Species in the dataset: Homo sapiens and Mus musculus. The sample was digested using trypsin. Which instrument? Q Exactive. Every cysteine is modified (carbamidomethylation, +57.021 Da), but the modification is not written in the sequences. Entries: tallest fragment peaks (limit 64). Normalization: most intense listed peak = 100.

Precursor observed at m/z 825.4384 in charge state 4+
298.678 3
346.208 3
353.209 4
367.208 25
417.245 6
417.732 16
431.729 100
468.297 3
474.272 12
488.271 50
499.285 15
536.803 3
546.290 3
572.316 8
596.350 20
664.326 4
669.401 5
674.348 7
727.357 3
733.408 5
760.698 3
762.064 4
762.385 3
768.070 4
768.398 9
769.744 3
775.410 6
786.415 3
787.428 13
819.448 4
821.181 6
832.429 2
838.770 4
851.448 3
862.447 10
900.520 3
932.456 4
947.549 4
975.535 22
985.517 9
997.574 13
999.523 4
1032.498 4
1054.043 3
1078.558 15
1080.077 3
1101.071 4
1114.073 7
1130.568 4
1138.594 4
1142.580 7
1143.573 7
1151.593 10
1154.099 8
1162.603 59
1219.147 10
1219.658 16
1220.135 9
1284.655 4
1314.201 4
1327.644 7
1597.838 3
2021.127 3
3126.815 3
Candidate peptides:
  RTPLQHELPAWSERPPTFGTPLLQEAQAK (0.99)
Modifications: none
Formula: C149H232N42O43
Calculated mass: 3297.7258 Da
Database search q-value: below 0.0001
Species: Homo sapiens
Measured neutral mass: 3297.724 Da
Order not fixed by the main ion series: T2-L4, S12-R14, P15-G19, Q27-K29
Marked peaks: 298.678 [b_5++]; 346.208 [y_3]; 367.208 [b_6++]; 417.245 [y_4]; 431.729 [b_7++]; 468.297 [b_4]; 488.271 [b_8++]; 499.285 [y_9++]; 536.803 [b_9++]; 546.290 [y_5]; 572.316 [b_10++]; 596.350 [b_5]; 674.348 [y_6]; 733.408 [b_6]; 768.070 [b_20+++]; 768.398 [b_20+++ 13C]; 775.410 [y_21+++]; 786.415 [y_28++++]; 787.428 [y_7]; 821.181 [p-NH3++++]; 851.448 [b_14++]; 862.447 [b_7]; 900.520 [y_8]; 975.535 [b_8]; 985.517 [y_18++]; 997.574 [y_9]; 1078.558 [y_19++]; 1101.071 [b_19++]; 1114.073 [y_20++]; 1138.594 [y_11-NH3]; 1142.580 [b_20-H2O++]; 1151.593 [b_20++]; 1154.099 [y_21-NH3++]; 1162.603 [y_21++]; 1219.147 [y_22++]; 1219.658 [y_22++ 13C]; 1597.838 [y_15]